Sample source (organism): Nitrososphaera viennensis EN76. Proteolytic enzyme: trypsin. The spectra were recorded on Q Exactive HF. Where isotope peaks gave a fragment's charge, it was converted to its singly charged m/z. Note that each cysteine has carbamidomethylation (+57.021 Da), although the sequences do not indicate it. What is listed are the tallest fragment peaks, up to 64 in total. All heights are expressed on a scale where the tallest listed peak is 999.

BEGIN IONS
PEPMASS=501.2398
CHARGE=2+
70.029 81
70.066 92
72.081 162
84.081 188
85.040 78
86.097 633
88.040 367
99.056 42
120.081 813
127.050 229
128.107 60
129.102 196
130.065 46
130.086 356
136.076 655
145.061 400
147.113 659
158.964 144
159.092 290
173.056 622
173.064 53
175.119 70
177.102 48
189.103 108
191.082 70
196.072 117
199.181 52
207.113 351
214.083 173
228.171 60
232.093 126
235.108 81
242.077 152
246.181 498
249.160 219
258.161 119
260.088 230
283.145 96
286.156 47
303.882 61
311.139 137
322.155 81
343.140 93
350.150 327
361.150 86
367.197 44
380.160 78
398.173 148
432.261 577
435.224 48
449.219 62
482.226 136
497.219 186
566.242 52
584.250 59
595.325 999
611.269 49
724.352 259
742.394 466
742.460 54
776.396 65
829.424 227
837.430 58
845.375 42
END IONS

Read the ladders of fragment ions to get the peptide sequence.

With m/z 501.2398 and charge 2+, the precursor has a neutral mass of 1000.465 Da.

y ions: C-terminus first, starting mass water plus a proton (19.018):
y1 147.113: +128.095 = K
y2 246.181: +99.068 = V
y3 432.261: +186.080 = W
y4 595.325: +163.064 = Y
y5 742.394: +147.069 = F
y6 829.424: +87.030 = S
Gap between the last y ion and the whole peptide (MH+): 172.05 = a mass that would fit D + G

Reading from the N-terminal end, the b series starts at a proton (1.007):
b2 173.056: +172.049 = a mass that would fit D + G
b3 260.088: +87.032 = S

What the steps support is [172.049 Da]SFYWVK; they leave the rest open.

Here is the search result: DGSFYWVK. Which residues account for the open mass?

DG weighs 172.048, for the gap of 172.049.
The peptide's calculated mass is 1000.465 Da.

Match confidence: almost certain, 99%
Fragment ions:
- 147.113: y1
- 246.181: y2
- 432.261: y3
- 595.325: y4
- 742.394: y5
- 829.424: y6
- 173.056: b2
- 260.088: b3
- 129.102: y1-18
- 130.086: y1-17
- 228.171: y2-18
- 242.077: b3-18
- 88.040: a1
- 145.061: a2
- 232.093: a3
- 207.113: int. SF-28
- 235.108: int. SF
- 258.161: int. WV-28
- 283.145: int. FY-28
- 286.156: int. WV
- 311.139: int. FY
- 322.155: int. YW-28
- 350.150: int. YW
- 380.160: int. SFY-18
- 398.173: int. SFY
- 449.219: int. YWV
- 497.219: int. FYW
- 584.250: int. SFYW
- 72.081: immonium V
- 84.081: immonium K-17
- 120.081: immonium F
- 136.076: immonium Y
- 159.092: immonium W